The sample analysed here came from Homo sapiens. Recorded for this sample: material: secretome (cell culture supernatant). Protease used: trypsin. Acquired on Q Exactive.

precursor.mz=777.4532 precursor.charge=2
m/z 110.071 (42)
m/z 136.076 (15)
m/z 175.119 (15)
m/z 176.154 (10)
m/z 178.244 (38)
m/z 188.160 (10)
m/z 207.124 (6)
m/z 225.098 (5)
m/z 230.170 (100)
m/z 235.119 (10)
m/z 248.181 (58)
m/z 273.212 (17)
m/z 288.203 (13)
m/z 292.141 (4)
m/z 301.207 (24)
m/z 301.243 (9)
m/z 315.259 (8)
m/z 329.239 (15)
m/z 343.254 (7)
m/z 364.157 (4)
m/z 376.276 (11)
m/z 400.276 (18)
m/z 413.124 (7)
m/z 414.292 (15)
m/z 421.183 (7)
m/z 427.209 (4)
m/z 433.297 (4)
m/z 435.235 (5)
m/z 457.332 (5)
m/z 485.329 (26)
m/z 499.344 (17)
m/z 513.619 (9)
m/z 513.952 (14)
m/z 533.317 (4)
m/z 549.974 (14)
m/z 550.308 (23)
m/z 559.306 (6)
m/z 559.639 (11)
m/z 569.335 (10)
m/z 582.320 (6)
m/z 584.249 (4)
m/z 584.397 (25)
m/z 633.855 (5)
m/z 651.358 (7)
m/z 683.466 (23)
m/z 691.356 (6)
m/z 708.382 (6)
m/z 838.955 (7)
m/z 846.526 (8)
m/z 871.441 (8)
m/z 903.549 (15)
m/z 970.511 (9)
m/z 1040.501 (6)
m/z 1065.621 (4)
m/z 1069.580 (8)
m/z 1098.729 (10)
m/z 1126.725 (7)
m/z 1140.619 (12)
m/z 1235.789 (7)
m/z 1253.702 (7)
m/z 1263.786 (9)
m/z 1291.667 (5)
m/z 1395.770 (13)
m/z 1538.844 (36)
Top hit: (tmt)-ALAVVYGPHEIR
P(correct): 99%
Modifications: a TMT 6/10/11-plex tag on the N-terminus
Formula: C69[13C]4H117N18[15N]O18
Calculated mass: 1552.8929 Da
Precursor error: -0.6 ppm
Matched intensity: 50%
Bond coverage: 10 of 11
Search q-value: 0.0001
Source protein: Exosome complex component RRP41 (EXOSC4, Q9NPD3)
Position in protein: 48-59
Protein's organism: Homo sapiens
Precursor neutral mass: 1552.892 Da
Residues the ladder does not order: P8-H9
Ion assignments: 230.170 = intact tag; 110.071 = imm H; 485.329 = b3; 584.397 = b4; 301.207 = b1; 683.466 = b5; 273.212 = a1; 414.292 = b2; 136.076 = imm Y; 903.549 = b7; 175.119 = y1; 288.203 = y2; 1140.619 = y10; 569.335 = b9(2+); 970.511 = y8; 846.526 = b6; 1069.580 = y9; 871.441 = y7; 1253.702 = y11; 421.183 = int GPHE; 651.358 = y5; 691.356 = y6-NH3; 708.382 = y6; 633.855 = b10(2+); 457.332 = a3; 292.141 = int GPH